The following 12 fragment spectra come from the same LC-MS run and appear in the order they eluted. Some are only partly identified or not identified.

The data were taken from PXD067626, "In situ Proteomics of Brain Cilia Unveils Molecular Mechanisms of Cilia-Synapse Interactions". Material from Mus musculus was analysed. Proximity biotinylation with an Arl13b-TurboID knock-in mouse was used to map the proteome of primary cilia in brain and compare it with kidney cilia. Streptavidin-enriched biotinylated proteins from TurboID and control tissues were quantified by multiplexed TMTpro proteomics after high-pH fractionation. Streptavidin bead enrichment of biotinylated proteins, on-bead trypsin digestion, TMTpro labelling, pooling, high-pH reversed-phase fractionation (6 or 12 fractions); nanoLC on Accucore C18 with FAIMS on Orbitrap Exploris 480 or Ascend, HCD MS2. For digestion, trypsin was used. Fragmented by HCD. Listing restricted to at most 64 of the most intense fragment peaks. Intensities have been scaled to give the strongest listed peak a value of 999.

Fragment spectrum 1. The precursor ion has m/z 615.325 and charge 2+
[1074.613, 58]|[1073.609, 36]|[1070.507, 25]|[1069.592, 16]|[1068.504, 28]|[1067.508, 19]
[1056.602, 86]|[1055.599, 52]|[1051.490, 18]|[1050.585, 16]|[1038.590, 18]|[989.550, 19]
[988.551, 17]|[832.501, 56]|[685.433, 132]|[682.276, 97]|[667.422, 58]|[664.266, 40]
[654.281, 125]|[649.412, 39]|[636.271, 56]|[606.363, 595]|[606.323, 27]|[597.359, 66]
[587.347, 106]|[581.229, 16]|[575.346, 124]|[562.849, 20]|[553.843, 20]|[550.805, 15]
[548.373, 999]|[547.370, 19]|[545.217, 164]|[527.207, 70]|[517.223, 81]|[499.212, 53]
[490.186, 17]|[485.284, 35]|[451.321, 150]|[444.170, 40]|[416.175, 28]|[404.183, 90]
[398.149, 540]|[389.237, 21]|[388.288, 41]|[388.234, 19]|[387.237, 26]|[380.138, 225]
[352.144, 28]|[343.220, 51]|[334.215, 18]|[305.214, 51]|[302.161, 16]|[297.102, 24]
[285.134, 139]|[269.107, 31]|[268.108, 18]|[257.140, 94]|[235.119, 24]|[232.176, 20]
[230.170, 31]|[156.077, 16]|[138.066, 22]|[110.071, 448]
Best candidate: EMHFHPK(tmtpro) (99%)
Calculated monoisotopic mass: 1228.6348 Da
Explained peaks:
- 110.071: imm(H)
- 235.119: int. HP
- 257.140: int. HF-CO
- 269.107: int. MH
- 285.134: int. HF
- 305.214: tag ion
- 380.138: b3-H2O
- 398.149: b3
- 416.175: int. MHF
- 451.321: y1
- 485.284: y5^2
- 517.223: a4
- 527.207: b4-H2O
- 545.217: b4
- 548.373: y2
- 550.805: y6^2
- 606.323: parent-H2O^2
- 654.281: a5
- 664.266: b5-H2O
- 667.422: y3-H2O
- 682.276: b5
- 685.433: y3
- 832.501: y4

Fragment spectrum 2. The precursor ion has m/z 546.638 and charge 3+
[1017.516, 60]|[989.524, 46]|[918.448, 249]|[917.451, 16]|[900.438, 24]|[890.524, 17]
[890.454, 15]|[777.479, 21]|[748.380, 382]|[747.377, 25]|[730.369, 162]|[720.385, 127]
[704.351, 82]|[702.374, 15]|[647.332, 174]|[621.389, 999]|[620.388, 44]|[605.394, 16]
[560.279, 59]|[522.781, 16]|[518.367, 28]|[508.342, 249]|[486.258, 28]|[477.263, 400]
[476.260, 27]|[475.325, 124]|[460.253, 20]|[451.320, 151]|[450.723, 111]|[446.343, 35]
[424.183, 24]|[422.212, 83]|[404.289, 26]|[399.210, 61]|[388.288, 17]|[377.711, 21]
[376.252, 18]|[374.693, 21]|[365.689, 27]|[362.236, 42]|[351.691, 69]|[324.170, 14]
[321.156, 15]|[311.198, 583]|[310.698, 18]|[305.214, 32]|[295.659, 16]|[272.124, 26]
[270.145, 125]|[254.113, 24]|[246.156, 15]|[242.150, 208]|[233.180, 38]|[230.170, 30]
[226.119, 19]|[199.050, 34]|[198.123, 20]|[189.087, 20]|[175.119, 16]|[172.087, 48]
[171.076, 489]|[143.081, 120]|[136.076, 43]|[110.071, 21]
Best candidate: (tmtpro)-GDP(ox)GTP(ox)GVP(ox)GK(tmtpro) (75%)
Explained peaks:
- 143.081: int. P(ox)G-CO
- 171.076: int. P(ox)G
- 254.113: int. P(ox)GT-H2O
- 270.145: int. P(ox)GV
- 272.124: int. P(ox)GT
- 305.214: tag ion
- 311.198: y3^2
- 362.236: b1
- 451.320: y1
- 477.263: b2
- 508.342: y2
- 621.389: y3
- 647.332: b4
- 720.385: a5
- 730.369: b5-H2O
- 748.380: b5
- 777.479: y5
- 890.454: a7
- 890.524: y6
- 900.438: b7-H2O
- 918.448: b7
- 989.524: a8
- 1017.516: b8

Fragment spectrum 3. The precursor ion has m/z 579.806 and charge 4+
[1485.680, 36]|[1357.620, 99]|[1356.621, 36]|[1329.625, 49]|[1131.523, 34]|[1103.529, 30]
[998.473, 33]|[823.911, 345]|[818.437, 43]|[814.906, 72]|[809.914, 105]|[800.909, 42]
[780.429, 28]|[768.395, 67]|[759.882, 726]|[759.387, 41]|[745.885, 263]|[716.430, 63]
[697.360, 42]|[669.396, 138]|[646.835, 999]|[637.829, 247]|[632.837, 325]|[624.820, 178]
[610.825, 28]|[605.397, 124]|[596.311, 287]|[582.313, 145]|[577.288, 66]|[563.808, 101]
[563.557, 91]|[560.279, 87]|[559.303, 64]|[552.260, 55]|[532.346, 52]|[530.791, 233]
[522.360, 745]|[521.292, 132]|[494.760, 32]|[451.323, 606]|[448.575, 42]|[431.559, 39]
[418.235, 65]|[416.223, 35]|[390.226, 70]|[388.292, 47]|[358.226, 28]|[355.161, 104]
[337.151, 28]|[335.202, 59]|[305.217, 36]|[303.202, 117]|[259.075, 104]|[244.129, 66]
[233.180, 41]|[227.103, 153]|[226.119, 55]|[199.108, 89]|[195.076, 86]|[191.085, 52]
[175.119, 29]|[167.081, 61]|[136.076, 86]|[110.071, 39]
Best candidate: unknown

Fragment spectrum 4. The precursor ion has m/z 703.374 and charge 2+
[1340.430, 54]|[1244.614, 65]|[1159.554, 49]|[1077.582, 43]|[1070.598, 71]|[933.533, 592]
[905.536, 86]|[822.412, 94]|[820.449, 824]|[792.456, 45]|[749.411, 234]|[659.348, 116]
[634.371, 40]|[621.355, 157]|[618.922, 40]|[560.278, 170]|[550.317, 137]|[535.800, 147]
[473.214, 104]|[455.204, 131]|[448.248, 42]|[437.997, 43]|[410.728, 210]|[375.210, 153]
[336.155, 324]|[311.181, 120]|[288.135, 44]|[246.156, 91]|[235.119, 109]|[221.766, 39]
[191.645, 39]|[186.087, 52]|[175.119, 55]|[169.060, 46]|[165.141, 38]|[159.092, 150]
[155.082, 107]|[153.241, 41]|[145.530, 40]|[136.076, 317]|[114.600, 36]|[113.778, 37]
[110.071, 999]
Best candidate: (tmtpro)-SSAAQAIHPGY (99%)
Calculated monoisotopic mass: 1404.7322 Da
Termini: one end was not made by the enzyme
Explained peaks:
- 110.071: imm(H)
- 136.076: imm(Y)
- 155.082: int. PG
- 235.119: int. HP
- 336.155: y3
- 455.204: y4-H2O
- 473.214: y4
- 535.800: b8^2
- 550.317: b3
- 621.355: b4
- 749.411: b5
- 792.456: a6
- 820.449: b6
- 905.536: a7
- 933.533: b7
- 1070.598: b8

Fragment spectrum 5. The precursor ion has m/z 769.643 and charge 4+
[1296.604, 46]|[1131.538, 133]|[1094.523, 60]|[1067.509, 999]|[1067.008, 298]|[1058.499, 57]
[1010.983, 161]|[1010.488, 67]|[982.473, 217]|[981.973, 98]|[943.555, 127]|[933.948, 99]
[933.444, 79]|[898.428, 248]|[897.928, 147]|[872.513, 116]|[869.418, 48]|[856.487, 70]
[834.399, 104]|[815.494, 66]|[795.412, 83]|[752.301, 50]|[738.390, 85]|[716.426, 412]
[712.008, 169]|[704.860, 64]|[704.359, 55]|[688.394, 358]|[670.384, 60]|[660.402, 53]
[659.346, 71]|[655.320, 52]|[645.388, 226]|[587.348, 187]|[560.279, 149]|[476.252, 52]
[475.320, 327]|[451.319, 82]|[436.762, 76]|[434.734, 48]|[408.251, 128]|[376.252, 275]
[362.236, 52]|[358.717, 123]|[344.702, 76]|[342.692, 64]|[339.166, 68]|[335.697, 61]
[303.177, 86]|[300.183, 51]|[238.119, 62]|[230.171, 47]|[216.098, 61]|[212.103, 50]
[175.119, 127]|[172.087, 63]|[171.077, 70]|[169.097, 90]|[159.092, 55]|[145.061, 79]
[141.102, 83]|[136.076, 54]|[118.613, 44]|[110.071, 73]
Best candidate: (tmtpro)-GIP(ox)GAVGAP(ox)GPAGASGDRGEAGAAGPSGPAGPR (70%)
Explained peaks:
- 175.119: y1
- 216.098: int. GAS
- 339.166: int. AP(ox)GP
- 362.236: b1
- 475.320: b2
- 645.388: b4
- 704.359: y16^2
- 704.860: y16^2+i
- 716.426: b5
- 738.390: y8
- 795.412: y9
- 815.494: b6
- 869.418: y20^2
- 872.513: b7
- 897.928: y21^2
- 898.428: y21^2+i
- 933.444: y22^2
- 933.948: y22^2+i
- 943.555: b8
- 981.973: y23^2
- 982.473: y23^2+i
- 1010.488: y24^2
- 1058.499: y25-NH3^2
- 1067.008: y25^2

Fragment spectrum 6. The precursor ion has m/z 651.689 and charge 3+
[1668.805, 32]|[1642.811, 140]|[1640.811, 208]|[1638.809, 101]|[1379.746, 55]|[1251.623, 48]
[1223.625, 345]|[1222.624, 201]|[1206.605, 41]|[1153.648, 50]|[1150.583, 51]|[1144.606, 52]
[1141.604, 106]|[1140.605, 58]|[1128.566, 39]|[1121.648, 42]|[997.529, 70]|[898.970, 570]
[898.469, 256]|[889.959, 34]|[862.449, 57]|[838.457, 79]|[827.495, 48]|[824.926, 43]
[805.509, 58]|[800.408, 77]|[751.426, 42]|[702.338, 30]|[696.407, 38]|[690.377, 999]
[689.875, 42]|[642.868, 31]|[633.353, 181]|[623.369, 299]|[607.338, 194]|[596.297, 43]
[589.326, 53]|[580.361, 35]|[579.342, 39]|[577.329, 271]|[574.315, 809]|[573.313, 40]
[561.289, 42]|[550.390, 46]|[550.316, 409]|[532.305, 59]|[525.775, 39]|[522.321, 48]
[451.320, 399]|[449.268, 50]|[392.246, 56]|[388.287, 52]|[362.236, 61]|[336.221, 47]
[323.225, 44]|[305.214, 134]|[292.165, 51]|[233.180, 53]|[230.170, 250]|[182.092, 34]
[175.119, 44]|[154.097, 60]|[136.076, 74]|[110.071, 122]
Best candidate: no reliable match

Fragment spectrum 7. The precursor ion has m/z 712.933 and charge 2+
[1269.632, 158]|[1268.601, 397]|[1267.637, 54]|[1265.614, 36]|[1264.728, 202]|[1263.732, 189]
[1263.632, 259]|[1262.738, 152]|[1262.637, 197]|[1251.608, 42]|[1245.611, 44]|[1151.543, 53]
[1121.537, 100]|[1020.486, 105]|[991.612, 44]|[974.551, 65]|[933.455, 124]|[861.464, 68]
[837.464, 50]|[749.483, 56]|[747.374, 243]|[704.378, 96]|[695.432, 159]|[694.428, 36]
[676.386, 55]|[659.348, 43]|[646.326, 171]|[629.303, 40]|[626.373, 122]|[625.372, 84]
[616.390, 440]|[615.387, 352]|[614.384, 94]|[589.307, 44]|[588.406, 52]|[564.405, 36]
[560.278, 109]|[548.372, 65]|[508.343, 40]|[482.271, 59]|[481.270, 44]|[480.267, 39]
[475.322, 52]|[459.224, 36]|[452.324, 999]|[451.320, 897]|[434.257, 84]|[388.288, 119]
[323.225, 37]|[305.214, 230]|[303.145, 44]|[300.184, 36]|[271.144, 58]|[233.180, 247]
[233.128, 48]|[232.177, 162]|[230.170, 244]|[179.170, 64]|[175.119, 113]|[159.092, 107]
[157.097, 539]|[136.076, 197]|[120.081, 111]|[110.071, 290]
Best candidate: not identified

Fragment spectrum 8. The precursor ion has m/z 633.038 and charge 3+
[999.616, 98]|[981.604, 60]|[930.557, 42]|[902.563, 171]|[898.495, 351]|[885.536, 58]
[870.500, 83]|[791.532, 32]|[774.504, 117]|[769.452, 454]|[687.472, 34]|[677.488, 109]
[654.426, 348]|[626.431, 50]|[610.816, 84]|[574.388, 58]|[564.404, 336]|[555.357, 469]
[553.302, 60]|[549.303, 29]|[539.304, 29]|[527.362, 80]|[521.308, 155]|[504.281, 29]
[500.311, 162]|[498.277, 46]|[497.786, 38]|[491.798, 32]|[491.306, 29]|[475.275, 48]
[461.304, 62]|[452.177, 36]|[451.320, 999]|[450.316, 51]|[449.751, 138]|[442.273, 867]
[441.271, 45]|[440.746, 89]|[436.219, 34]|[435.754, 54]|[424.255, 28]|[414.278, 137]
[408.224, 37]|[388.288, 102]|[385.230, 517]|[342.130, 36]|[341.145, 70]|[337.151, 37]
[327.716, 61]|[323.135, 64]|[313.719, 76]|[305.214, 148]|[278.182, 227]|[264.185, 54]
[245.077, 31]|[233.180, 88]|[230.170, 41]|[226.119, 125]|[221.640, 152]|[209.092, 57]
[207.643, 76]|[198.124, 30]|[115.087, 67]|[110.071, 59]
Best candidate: (tmtpro)-HLVDEPQ(-nh3)NLIK(tmtpro) (40%) / (tmtpro)-HLVDEPQN(-nh3)LIK(tmtpro) (35%)
The site of the modification is ambiguous.
Explained peaks, taking the likeliest candidate:
- 110.071: imm(H)
- 209.092: int. PQ(-nh3)
- 221.640: b1^2
- 245.077: int. DE
- 278.182: b2^2
- 305.214: tag ion
- 323.135: int. PQ(-nh3)N
- 327.716: b3^2
- 342.130: int. DEP
- 385.230: b4^2
- 414.278: a1
- 436.219: int. PQ(-nh3)NL
- 440.746: b5-H2O^2
- 442.273: b1
- 449.751: b5^2
- 451.320: y1
- 452.177: int. EPQ(-nh3)N
- 491.798: y6-NH3^2
- 498.277: b6^2
- 500.311: y6^2
- 527.362: a2
- 549.303: int. PQ(-nh3)NLI
- 555.357: b2
- 564.404: y2
- 610.816: b8^2
- 626.431: a3
- 654.426: b3
- 677.488: y3
- 769.452: b4
- 774.504: y4-NH3
- 791.532: y4
- 870.500: a5
- 885.536: y5-NH3
- 898.495: b5
- 902.563: y5
- 999.616: y6

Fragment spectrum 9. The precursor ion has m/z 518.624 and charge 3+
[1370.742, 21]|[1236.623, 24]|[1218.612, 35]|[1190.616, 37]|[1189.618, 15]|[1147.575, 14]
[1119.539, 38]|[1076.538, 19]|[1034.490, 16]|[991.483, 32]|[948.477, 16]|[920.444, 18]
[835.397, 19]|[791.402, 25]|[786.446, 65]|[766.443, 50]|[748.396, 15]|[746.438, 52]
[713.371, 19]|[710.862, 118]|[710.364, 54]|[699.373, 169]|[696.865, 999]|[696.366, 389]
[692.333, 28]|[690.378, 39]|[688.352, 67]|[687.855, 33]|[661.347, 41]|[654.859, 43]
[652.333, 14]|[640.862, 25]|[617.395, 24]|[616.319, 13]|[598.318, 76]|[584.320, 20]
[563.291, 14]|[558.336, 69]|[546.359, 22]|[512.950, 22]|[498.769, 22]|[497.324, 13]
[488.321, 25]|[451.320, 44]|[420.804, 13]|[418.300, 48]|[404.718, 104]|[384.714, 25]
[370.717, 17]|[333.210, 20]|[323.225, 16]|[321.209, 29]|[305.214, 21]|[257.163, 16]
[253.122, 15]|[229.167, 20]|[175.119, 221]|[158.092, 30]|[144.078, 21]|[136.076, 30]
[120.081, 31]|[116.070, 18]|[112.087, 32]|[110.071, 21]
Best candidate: (tmtpro)-IQAEVEAQLAR plus a sodium ion in place of a proton (+21.982 Da), site not determined (90%)
Explained peaks:
- 112.087: imm(R-NH3)
- 158.092: y1-NH3
- 175.119: y1
- 305.214: tag ion
- 418.300: b1
- 512.950: parent-NH3^3
- 546.359: b2
- 558.336: y5
- 617.395: b3
- 786.446: y7
- 920.444: y8-NH3
- 991.483: y9-NH3
- 1119.539: y10-NH3

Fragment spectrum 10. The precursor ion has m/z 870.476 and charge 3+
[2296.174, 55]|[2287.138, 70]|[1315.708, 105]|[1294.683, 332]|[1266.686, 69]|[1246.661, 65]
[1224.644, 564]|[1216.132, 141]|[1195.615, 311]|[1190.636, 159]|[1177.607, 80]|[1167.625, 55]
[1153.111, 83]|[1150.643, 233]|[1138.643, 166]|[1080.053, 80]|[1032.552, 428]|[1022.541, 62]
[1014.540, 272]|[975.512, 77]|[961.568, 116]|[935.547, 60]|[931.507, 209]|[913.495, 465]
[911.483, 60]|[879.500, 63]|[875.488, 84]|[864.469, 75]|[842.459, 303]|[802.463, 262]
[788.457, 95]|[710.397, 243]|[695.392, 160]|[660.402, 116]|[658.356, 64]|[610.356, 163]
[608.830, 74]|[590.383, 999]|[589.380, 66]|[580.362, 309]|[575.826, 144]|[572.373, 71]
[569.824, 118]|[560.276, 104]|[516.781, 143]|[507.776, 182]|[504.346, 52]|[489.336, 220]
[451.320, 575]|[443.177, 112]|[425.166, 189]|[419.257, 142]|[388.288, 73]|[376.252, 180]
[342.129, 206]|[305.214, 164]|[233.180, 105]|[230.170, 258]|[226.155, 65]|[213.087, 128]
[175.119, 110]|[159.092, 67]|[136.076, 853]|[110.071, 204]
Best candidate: (tmtpro)-NLQQSISDAEQRGENALK(tmtpro) (90%)
Calculated monoisotopic mass: 2608.4066 Da
Termini: one end was not made by the enzyme
Explained peaks:
- 305.214: tag ion
- 419.257: b1
- 451.320: y1
- 504.346: a2
- 610.356: y8^2
- 660.402: b3
- 710.397: y10^2
- 788.457: b4
- 864.469: parent-H2O^3
- 875.488: b5
- 911.483: y14^2
- 935.547: y6
- 975.512: y15^2
- 1080.053: b17^2
- 1190.636: b8

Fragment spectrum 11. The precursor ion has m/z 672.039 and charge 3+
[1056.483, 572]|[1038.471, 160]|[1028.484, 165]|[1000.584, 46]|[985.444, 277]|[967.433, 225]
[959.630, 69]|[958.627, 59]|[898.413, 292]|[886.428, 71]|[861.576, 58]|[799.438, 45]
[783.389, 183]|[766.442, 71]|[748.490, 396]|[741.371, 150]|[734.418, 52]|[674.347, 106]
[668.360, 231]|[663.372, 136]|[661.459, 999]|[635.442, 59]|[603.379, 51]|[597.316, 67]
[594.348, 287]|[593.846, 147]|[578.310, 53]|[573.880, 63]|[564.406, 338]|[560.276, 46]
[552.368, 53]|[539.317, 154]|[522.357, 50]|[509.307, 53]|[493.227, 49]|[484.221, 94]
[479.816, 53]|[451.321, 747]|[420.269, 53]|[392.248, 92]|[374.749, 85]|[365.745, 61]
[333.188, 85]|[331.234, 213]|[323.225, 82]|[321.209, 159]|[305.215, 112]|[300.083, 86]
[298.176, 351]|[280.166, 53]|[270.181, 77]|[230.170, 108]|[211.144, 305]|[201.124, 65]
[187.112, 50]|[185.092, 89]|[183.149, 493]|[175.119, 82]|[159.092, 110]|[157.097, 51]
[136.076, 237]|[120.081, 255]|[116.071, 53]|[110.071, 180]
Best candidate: (tmtpro)-SFEDDSAPLSPLK(tmtpro) (99%)
Calculated monoisotopic mass: 2013.0916 Da
Termini: one end was not made by the enzyme
Explained peaks:
- 120.081: imm(F)
- 157.097: int. SP-CO
- 183.149: int. PL-CO
- 185.092: int. SP
- 201.124: int. LS
- 211.144: int. PL
- 280.166: int. PLS-H2O
- 298.176: int. PLS
- 305.215: tag ion
- 331.234: y3^2
- 365.745: y4-H2O^2
- 374.749: y4^2
- 392.248: b1
- 451.321: y1
- 479.816: y6^2
- 539.317: b2
- 564.406: y2
- 661.459: y3
- 668.360: b3
- 748.490: y4
- 783.389: b4
- 861.576: y5
- 898.413: b5
- 958.627: y6
- 959.630: y6+i
- 967.433: b6-H2O
- 985.444: b6
- 1028.484: a7
- 1038.471: b7-H2O
- 1056.483: b7

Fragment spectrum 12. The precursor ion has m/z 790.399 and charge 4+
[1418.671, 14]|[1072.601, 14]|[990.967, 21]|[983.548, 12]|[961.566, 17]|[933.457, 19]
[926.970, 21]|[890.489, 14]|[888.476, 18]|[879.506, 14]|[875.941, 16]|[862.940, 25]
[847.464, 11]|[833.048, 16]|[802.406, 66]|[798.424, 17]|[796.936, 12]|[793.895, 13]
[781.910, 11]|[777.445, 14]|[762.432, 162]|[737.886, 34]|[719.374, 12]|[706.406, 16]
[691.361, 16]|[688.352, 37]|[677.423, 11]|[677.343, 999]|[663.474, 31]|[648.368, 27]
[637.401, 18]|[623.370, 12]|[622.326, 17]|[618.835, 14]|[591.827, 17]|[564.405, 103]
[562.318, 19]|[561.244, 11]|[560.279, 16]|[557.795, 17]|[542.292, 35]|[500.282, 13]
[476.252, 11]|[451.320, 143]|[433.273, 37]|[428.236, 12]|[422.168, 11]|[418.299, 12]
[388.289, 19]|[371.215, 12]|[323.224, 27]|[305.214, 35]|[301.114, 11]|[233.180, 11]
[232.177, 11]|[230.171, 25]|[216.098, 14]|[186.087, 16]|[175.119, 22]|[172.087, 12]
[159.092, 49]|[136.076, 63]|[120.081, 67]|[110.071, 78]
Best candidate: (tmtpro)-SIVNN(deam)GHSFNVEFDDSQDNAVLK(tmtpro) (85%) / (tmtpro)-SIVN(deam)NGHSFNVEFDDSQDNAVLK(tmtpro) (10%)
The site of the modification is ambiguous.
Calculated monoisotopic mass: 3157.5813 Da
Explained peaks, taking the likeliest candidate:
- 110.071: imm(H)
- 120.081: imm(F)
- 301.114: int. DNA
- 305.214: tag ion
- 451.320: y1
- 557.795: b8^2
- 564.405: y2
- 622.326: b9-H2O^2
- 663.474: y3
- 688.352: b10^2
- 737.886: b11^2
- 793.895: b12-NH3^2
- 802.406: b12^2
- 875.941: b13^2
- 890.489: b6
- 933.457: b14^2
- 990.967: b15^2